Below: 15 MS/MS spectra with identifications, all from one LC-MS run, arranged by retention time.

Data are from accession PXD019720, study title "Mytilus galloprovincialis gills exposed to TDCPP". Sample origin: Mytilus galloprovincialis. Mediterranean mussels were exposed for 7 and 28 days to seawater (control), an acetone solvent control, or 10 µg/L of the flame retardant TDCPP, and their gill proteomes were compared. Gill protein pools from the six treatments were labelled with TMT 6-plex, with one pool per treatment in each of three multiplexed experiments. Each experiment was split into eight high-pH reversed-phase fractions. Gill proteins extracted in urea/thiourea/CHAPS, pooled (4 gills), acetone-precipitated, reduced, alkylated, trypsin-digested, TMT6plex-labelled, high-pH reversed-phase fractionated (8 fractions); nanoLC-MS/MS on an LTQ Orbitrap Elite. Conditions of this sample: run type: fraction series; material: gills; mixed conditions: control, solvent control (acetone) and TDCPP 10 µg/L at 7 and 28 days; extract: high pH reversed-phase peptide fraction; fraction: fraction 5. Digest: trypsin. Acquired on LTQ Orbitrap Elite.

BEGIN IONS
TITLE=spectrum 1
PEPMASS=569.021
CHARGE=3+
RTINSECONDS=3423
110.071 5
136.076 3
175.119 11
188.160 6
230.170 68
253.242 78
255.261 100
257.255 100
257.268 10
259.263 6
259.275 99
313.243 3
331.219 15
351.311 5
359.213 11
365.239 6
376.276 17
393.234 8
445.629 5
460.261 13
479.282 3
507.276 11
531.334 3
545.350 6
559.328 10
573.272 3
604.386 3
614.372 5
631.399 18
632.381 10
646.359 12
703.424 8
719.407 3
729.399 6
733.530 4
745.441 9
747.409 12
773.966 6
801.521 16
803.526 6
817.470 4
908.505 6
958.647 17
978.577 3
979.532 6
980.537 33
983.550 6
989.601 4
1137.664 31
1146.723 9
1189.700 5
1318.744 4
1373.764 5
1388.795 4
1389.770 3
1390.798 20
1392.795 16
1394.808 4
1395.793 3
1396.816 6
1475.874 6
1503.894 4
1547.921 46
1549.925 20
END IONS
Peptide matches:
1) [TMT6plex]-ETVSTPQK[TMT6plex]K[TMT6plex], 90%
Chemical formula: C67[13C]12H136N15[15N]3O22
Intensity explained: 20%
Bond coverage: 7 of 8
Stretches of unproven order: P6-Q7
Matched peaks:
mz,ion
376.276,y1
733.530,y2
958.647,y4
1146.723,y6
359.213,b1
460.261,b2
559.328,b3
646.359,b4
747.409,b5
729.399,b5-H2O
331.219,a1
531.334,a3
230.170,whole tag

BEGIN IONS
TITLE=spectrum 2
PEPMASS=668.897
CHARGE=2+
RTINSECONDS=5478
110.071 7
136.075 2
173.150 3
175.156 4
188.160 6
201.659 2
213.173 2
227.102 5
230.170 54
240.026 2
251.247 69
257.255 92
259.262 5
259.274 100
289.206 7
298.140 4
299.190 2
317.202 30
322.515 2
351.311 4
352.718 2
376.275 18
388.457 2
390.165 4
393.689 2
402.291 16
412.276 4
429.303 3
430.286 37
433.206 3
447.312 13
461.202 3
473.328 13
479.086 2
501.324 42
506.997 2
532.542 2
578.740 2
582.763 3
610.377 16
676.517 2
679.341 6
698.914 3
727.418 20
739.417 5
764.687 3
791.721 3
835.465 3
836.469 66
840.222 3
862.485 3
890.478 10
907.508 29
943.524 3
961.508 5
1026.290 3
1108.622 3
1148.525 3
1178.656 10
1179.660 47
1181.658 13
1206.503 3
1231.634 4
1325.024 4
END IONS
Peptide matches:
1) [TMT6plex]-SLAPEYAK[TMT6plex], 99%
Chemical formula: C56[13C]8H103N11[15N]2O17
Intensity explained: 47%
Bond coverage: 7 of 7
Stretches of unproven order: none
Matched peaks:
mz,ion
376.275,y1
447.312,y2
610.377,y3
739.417,y4
836.469,y5
907.508,y6
317.202,b1
430.286,b2
501.324,b3
727.418,b5
890.478,b6
429.303,y2-H2O
412.276,b2-H2O
289.206,a1
402.291,a2
473.328,a3
862.485,a6
298.140,APE internal
390.165,PEY internal
461.202,APEY internal
136.075,imm. Y
230.170,whole tag

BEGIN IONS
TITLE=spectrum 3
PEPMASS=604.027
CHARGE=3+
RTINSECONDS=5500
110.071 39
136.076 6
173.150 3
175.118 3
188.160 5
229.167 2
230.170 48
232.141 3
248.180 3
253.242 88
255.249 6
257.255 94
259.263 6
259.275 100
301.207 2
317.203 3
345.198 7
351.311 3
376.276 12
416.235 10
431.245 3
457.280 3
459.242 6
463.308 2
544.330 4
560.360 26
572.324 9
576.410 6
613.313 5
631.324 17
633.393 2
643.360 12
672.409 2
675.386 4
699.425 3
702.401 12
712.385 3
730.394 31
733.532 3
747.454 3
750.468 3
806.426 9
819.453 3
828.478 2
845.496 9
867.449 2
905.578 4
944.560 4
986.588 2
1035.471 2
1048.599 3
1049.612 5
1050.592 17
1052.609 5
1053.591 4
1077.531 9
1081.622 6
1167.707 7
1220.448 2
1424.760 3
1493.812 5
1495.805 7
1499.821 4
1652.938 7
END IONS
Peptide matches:
1) [TMT6plex]-DNLAYVGDK[TMT6plex]K[TMT6plex], 90%
Chemical formula: C73[13C]12H139N16[15N]3O23
Intensity explained: 20%
Bond coverage: 8 of 9
Stretches of unproven order: G7-D8
Matched peaks:
mz,ion
376.276,y1
733.532,y2
905.578,y4
1167.707,y6
345.198,b1
459.242,b2
572.324,b3
643.360,b4
806.426,b5
1077.531,b8
317.203,a1
431.245,a2
544.330,a3
136.076,imm. Y
230.170,whole tag

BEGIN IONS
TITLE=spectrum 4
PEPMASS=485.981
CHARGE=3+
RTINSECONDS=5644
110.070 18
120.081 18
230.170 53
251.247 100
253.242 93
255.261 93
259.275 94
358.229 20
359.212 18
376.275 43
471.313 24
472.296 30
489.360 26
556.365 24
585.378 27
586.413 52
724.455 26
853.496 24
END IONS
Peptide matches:
1) [TMT6plex]-ELLREPIK[TMT6plex], 99%
Chemical formula: C61[13C]8H120N14[15N]2O17
Intensity explained: 41%
Bond coverage: 7 of 7
Stretches of unproven order: none
Matched peaks:
mz,ion
376.275,y1
489.360,y2
586.413,y3
358.229,y4(2+)
359.212,b1
472.296,b2
585.378,b3
724.455,b4-NH3
853.496,b5-NH3
230.170,whole tag

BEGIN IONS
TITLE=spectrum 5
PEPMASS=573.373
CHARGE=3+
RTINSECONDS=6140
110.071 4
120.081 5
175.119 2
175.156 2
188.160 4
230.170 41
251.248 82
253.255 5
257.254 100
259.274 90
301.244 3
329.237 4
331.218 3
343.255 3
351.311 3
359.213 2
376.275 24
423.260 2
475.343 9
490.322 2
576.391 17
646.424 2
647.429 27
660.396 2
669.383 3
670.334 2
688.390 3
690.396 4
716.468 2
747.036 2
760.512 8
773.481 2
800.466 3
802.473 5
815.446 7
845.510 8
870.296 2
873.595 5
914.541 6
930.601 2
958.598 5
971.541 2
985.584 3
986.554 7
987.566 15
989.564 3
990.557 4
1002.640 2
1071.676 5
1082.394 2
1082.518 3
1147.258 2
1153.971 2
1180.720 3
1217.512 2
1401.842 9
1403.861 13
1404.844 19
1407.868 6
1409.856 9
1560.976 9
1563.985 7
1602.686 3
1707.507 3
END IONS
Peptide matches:
1) [TMT6plex]-EK[TMT6plex]ELIATVK[TMT6plex], 99%
Chemical formula: C70[13C]12H143N14[15N]3O21
Intensity explained: 25%
Bond coverage: 8 of 8
Stretches of unproven order: none
Matched peaks:
mz,ion
376.275,y1
475.343,y2
576.391,y3
647.429,y4
760.512,y5
873.595,y6
1002.640,y7
359.213,b1
716.468,b2
845.510,b3
423.260,b3(2+)
958.598,b4
1071.676,b5
331.218,a1
930.601,a4
230.170,whole tag

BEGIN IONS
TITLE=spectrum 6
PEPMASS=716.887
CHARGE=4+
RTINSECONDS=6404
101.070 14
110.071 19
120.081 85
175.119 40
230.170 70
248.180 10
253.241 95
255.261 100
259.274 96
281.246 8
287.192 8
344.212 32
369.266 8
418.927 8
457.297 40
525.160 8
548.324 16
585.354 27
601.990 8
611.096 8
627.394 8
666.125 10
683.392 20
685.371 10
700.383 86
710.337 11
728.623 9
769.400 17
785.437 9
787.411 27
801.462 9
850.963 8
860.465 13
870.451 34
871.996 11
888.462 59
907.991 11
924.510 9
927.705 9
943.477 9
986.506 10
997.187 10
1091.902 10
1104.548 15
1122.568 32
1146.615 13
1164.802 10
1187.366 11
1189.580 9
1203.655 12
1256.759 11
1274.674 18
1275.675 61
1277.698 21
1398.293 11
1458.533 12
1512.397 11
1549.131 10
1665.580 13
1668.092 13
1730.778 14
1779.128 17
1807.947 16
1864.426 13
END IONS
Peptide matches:
1) [TMT6plex]-NLQDSTFSLSGQQIDEK[TMT6plex]SPRR, 90%
Chemical formula: C116[13C]8H204N34[15N]2O41
Intensity explained: 41%
Bond coverage: 8 of 20
Stretches of unproven order: F7-S8, L9-R20
Matched peaks:
mz,ion
175.119,y1
871.996,y13(2+)
344.212,b1
457.297,b2
585.354,b3
700.383,b4
787.411,b5
888.462,b6
1122.568,b8
769.400,b5-H2O
870.451,b6-H2O
1104.548,b8-H2O
860.465,a6
101.070,imm. Q
120.081,imm. F
230.170,whole tag

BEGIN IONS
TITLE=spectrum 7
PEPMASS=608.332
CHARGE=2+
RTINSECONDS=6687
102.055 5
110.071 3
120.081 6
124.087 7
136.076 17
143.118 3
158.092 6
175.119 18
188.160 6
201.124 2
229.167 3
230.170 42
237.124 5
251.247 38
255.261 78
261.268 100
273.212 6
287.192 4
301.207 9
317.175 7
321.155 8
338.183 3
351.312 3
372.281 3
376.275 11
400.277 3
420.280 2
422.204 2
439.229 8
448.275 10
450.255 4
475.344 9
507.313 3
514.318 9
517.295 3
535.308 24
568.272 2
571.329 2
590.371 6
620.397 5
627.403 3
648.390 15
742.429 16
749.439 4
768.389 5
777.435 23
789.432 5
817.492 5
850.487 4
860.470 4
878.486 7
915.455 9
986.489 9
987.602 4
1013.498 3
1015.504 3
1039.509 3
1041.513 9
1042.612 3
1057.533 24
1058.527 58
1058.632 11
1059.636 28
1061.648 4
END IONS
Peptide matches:
1) [TMT6plex]-AFSIETYR, 99%
Chemical formula: C53[13C]4H87N12[15N]O16
Intensity explained: 34%
Bond coverage: 7 of 7
Stretches of unproven order: none
Matched peaks:
mz,ion
175.119,y1
338.183,y2
439.229,y3
568.272,y4
768.389,y6
915.455,y7
301.207,b1
448.275,b2
535.308,b3
648.390,b4
777.435,b5
878.486,b6
158.092,y1-NH3
321.155,y2-NH3
422.204,y3-NH3
517.295,b3-H2O
860.470,b6-H2O
273.212,a1
420.280,a2
507.313,a3
620.397,a4
749.439,a5
850.487,a6
102.055,imm. E
120.081,imm. F
136.076,imm. Y
230.170,whole tag

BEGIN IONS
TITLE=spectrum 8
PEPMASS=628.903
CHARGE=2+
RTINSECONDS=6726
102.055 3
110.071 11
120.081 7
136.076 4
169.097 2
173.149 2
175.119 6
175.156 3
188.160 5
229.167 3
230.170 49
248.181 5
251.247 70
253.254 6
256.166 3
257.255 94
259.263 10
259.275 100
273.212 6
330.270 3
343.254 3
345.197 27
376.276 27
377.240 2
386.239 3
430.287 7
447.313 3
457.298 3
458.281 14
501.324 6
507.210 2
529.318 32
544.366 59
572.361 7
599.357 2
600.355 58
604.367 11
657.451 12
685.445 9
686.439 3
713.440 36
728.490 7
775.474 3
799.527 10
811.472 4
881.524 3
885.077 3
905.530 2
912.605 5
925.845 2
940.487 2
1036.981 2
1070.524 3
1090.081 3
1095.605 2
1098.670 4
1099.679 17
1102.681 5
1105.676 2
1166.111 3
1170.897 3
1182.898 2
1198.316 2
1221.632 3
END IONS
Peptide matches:
1) [TMT6plex]-DLAALPAK[TMT6plex], 99%
Chemical formula: C52[13C]8H103N11[15N]2O15
Intensity explained: 46%
Bond coverage: 7 of 7
Stretches of unproven order: none
Matched peaks:
mz,ion
376.276,y1
447.313,y2
544.366,y3
657.451,y4
728.490,y5
799.527,y6
912.605,y7
345.197,b1
458.281,b2
529.318,b3
600.355,b4
713.440,b5
881.524,b7
430.287,a2
501.324,a3
572.361,a4
685.445,a5
256.166,LAA internal
230.170,whole tag

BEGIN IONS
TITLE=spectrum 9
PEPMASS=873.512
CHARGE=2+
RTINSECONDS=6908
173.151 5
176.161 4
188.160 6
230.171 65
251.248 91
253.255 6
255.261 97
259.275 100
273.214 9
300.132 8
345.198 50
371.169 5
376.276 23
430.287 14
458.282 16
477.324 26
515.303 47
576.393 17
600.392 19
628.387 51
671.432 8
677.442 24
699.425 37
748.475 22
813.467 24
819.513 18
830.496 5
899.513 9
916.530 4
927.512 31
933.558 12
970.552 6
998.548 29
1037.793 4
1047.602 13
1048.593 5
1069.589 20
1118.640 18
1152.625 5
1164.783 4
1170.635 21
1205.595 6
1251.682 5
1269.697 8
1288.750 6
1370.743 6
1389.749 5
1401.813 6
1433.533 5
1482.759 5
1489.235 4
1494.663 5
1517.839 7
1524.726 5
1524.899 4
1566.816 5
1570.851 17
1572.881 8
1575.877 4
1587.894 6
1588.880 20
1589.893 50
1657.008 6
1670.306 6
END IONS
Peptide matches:
1) [TMT6plex]-DLGLANNAATVTK[TMT6plex], 99%
Chemical formula: C70[13C]8H134N18[15N]2O24
Intensity explained: 57%
Bond coverage: 12 of 12
Stretches of unproven order: none
Matched peaks:
mz,ion
376.276,y1
477.324,y2
576.393,y3
677.442,y4
748.475,y5
819.513,y6
933.558,y7
1047.602,y8
1118.640,y9
1288.750,y11
345.198,b1
458.282,b2
515.303,b3
628.387,b4
699.425,b5
813.467,b6
927.512,b7
998.548,b8
1069.589,b9
1170.635,b10
1269.697,b11
1370.743,b12
916.530,y7-NH3
1152.625,b10-H2O
1251.682,b11-H2O
430.287,a2
600.392,a4
671.432,a5
899.513,a7
970.552,a8
300.132,ANN internal
371.169,ANNA internal
230.171,whole tag

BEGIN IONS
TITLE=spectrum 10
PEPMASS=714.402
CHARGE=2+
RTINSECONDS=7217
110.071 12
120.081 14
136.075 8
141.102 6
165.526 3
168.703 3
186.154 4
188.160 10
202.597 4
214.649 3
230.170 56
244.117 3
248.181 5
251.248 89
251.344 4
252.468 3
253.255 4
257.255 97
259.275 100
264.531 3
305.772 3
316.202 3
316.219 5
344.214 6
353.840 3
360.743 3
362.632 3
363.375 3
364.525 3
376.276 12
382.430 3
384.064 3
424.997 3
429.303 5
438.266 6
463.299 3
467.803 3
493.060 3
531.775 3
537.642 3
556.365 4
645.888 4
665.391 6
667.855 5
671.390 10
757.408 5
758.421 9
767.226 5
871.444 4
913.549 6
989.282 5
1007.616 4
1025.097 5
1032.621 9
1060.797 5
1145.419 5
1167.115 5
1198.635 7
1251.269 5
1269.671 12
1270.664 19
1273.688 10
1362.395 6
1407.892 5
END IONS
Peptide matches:
1) [TMT6plex]-NLVDSYMK[TMT6plex], 90%
Chemical formula: C58[13C]8H108N12[15N]2O18S
Intensity explained: 18%
Bond coverage: 5 of 7
Stretches of unproven order: L2-V3, Y6-M7
Matched peaks:
mz,ion
376.276,y1
757.408,y4
344.214,b1
556.365,b3
671.390,b4
758.421,b5
316.219,a1
429.303,a2
136.075,imm. Y
230.170,whole tag

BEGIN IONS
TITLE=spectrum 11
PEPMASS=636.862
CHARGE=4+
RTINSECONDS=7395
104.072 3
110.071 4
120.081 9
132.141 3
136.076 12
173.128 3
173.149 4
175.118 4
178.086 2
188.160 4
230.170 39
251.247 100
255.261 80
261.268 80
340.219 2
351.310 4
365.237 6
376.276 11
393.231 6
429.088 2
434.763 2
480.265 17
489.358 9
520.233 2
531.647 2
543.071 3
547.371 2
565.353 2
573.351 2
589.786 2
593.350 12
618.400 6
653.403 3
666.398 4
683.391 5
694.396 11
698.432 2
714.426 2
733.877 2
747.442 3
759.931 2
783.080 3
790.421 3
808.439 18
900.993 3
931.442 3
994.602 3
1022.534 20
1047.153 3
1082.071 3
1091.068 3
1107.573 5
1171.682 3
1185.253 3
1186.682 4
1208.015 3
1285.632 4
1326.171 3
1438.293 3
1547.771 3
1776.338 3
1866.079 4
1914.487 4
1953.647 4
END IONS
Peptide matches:
1) [TMT6plex]-YSLTNVDFDRK[TMT6plex]EELK[TMT6plex], 99%
Chemical formula: C106[13C]12H189N24[15N]3O34
Intensity explained: 32%
Bond coverage: 10 of 14
Stretches of unproven order: V6-D7, F8-K11
Matched peaks:
mz,ion
376.276,y1
489.358,y2
618.400,y3
747.442,y4
393.231,b1
480.265,b2
593.350,b3
694.396,b4
808.439,b5
1022.534,b7
790.421,b5-H2O
365.237,a1
565.353,a3
666.398,a4
120.081,imm. F
136.076,imm. Y
230.170,whole tag

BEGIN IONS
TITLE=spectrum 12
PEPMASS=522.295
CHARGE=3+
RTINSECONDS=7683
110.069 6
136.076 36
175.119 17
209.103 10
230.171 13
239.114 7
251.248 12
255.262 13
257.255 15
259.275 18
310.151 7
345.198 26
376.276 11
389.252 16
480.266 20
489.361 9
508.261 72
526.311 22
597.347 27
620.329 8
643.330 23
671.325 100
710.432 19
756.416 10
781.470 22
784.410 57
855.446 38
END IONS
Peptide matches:
1) [TMT6plex]-DYYLALAHTIR, 99%
Chemical formula: C70[13C]4H114N17[15N]O19
Intensity explained: 87%
Bond coverage: 9 of 10
Stretches of unproven order: T9-I10
Matched peaks:
mz,ion
175.119,y1
389.252,y3
526.311,y4
597.347,y5
710.432,y6
781.470,y7
345.198,b1
508.261,b2
671.325,b3
784.410,b4
855.446,b5
480.266,a2
643.330,a3
756.416,a4
209.103,AH internal
239.114,HT internal
310.151,AHT internal
110.069,imm. H
136.076,imm. Y
230.171,whole tag

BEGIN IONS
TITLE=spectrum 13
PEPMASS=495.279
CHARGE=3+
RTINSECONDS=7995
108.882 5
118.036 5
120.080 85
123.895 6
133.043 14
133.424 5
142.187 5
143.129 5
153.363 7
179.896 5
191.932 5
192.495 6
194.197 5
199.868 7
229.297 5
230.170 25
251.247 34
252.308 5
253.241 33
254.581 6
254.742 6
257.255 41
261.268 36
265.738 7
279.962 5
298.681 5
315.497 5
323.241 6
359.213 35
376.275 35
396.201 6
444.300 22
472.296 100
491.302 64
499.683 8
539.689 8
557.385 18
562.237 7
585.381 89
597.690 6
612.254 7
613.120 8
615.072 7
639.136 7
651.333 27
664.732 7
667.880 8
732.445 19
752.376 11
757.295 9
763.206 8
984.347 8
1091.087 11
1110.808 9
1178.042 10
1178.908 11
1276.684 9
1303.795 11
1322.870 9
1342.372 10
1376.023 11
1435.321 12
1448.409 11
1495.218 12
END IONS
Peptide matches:
1) [TMT6plex]-ELLFTC[Carbamidomethyl]DK[TMT6plex], 99%
Chemical formula: C61[13C]8H112N12[15N]2O19S
Intensity explained: 53%
Bond coverage: 7 of 7
Stretches of unproven order: none
Matched peaks:
mz,ion
376.275,y1
491.302,y2
651.333,y3
752.376,y4
359.213,b1
472.296,b2
585.381,b3
732.445,b4
444.300,a2
557.385,a3
120.080,imm. F
133.043,imm. C(cam)
230.170,whole tag

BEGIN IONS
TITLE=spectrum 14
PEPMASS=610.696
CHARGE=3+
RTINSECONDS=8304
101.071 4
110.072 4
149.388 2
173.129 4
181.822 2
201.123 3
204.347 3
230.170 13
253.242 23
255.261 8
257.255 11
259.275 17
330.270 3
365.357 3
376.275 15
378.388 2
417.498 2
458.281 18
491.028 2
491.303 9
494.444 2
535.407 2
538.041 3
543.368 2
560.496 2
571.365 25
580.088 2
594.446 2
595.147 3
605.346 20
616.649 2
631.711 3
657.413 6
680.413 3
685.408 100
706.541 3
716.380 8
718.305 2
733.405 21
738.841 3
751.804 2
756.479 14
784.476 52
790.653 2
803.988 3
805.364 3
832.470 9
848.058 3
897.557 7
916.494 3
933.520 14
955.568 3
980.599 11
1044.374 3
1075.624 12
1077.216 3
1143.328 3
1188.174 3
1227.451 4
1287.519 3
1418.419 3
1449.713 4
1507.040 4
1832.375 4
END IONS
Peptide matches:
1) [TMT6plex]-EVLNVITVQNDK[TMT6plex], 99%
Chemical formula: C75[13C]8H142N18[15N]2O25
Intensity explained: 67%
Bond coverage: 10 of 11
Stretches of unproven order: E1-V2
Matched peaks:
mz,ion
376.275,y1
491.303,y2
605.346,y3
733.405,y4
832.470,y5
933.520,y6
458.281,b2
571.365,b3
685.408,b4
784.476,b5
897.557,b6
716.380,y4-NH3
916.494,y6-NH3
980.599,b7-H2O
543.368,a3
657.413,a4
756.479,a5
173.129,TV-CO internal
201.123,TV internal
101.071,imm. Q
230.170,whole tag

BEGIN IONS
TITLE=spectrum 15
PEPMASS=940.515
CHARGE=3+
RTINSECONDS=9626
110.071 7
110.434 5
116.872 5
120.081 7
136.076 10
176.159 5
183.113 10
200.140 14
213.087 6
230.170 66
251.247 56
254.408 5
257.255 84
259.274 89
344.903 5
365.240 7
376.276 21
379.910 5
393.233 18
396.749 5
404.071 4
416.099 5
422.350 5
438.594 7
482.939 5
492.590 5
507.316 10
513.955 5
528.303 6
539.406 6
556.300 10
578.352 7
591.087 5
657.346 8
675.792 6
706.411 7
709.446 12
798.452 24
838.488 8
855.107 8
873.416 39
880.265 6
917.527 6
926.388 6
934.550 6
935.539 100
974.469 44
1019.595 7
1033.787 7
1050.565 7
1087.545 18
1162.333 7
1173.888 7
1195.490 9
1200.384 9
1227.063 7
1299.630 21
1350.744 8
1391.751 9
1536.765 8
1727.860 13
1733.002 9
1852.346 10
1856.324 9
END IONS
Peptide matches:
1) [TMT6plex]-YYTTDTLPDIK[TMT6plex]DPEGYIK[TMT6plex], 99%
Chemical formula: C122[13C]12H206N23[15N]3O39
Intensity explained: 45%
Bond coverage: 12 of 17
Stretches of unproven order: T4-D5, P8-D9, I10-K11, G15-I17
Matched peaks:
mz,ion
376.276,y1
709.446,y4
838.488,y5
935.539,y6
1050.565,y7
1733.002,y11
393.233,b1
556.300,b2
657.346,b3
873.416,b5
974.469,b6
1087.545,b7
1299.630,b9
917.527,y6-H2O
365.240,a1
528.303,a2
798.452,PDIK[TMT6plex]D internal
136.076,imm. Y
230.170,whole tag